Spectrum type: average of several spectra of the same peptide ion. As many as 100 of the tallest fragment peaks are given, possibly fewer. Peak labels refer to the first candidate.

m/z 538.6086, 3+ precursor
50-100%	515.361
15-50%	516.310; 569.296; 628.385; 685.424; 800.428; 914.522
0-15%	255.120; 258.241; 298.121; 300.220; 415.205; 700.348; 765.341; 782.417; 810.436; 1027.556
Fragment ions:
628.385 → y6
685.424 → y7
800.428 → y8
1027.556 → y10
700.348 → b7
782.417 → y8-H2O
First choice: GTIAEDLNDGL(+6)TGGFK
Probability correct: 0.90
Formula: C63[13C]6H110N18O26
Source protein: Sulfite reductase [NADPH] hemoprotein beta-component (cysI, P17846)
Location: 30-45
Species: Escherichia coli

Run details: Source species: Escherichia coli. The experiment used HCD for fragmentation.